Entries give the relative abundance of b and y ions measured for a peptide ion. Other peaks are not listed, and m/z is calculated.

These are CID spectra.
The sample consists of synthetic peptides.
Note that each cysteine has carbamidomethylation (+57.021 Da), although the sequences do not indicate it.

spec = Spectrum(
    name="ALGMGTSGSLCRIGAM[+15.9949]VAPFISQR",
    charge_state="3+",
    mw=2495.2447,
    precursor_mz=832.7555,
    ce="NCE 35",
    ms2=[(747.4148, 100, "y6"), (875.4291, 66, "b10"), (1062.5381, 55, "y20^2+"), (811.4187, 47, "y14^2+"), (983.5035, 46, "y18^2+"), (939.9875, 44, "y17^2+"), (818.4519, 36, "y7"), (867.9608, 21, "y15^2+"), (1034.0273, 21, "y19^2+"), (1156.5691, 20, "y22^2+"), (790.3731, 18, "b16^2+"), (1054.0284, 18, "b21^2+"), (1064.5558, 16, "y9"), (1192.6143, 15, "y11"), (1035.4598, 12, "b11"), (917.5203, 11, "y8"), (911.4767, 10, "y16^2+"), (716.8554, 9, "b15^2+"), (731.4034, 8, "y13^2+"), (653.3528, 7, "y12^2+"), (390.2096, 6, "y3"), (1135.5929, 6, "y10"), (1304.6449, 6, "b13"), (596.8108, 5, "y11^2+"), (650.3621, 5, "y5"), (762.3451, 5, "b9"), (1097.5446, 5, "b22^2+"), (1128.0583, 5, "y21^2+"), (1161.5737, 5, "b23^2+"), (1191.5609, 5, "b12"), (675.3130, 4, "b8"), (839.9073, 4, "b17^2+"), (923.9523, 4, "b19^2+"), (568.3000, 3, "y10^2+"), (618.2916, 3, "b7"), (681.3369, 3, "b14^2+"), (1305.6984, 3, "y12"), (1361.6664, 3, "b14"), (242.1499, 2, "b3"), (374.2110, 2, "y6^2+"), (430.2119, 2, "b5"), (503.2936, 2, "y4"), (531.2595, 2, "b6"), (532.7815, 2, "y9^2+"), (997.4865, 2, "b20^2+"), (373.1904, 1, "b4"), (409.7296, 1, "y7^2+"), (1432.7035, 1, "b15")]
)

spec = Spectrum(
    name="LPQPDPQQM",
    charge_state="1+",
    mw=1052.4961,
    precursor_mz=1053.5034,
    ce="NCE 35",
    ms2=[(715.3079, 100, "y6"), (503.2282, 60, "y4"), (551.2824, 57, "b5"), (904.4523, 31, "b8"), (940.4193, 18, "y8"), (776.3937, 12, "b7"), (843.3665, 10, "y7"), (339.2027, 3, "b3"), (618.2552, 3, "y5")]
)

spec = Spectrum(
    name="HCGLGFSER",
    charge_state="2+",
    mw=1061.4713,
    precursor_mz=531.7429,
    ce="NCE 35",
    ms2=[(765.3890, 100, "y7"), (925.4196, 68, "y8"), (298.0968, 39, "b2"), (595.2834, 28, "y5"), (463.2134, 14, "y8^2+"), (468.2024, 12, "b4"), (708.3675, 12, "y6"), (888.3669, 7, "b8"), (175.1190, 5, "y1"), (391.1936, 5, "y3"), (672.2922, 5, "b6"), (538.2620, 4, "y4"), (355.1183, 3, "b3"), (525.2238, 3, "b5"), (263.1155, 2, "b5^2+"), (759.3243, 2, "b7"), (444.6871, 1, "b8^2+")]
)

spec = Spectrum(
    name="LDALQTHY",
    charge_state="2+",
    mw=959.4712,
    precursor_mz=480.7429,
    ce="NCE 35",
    ms2=[(732.3675, 100, "y6"), (548.2463, 69, "y4"), (229.1183, 54, "b2"), (300.1554, 36, "b3"), (661.3304, 36, "y5"), (420.1878, 35, "y3"), (847.3945, 20, "y7"), (413.2395, 19, "b4"), (541.2980, 12, "b5"), (779.4046, 12, "b7"), (319.1401, 9, "y2"), (182.0812, 8, "y1"), (390.2060, 6, "b7^2+"), (424.2009, 2, "y7^2+"), (642.3457, 2, "b6")]
)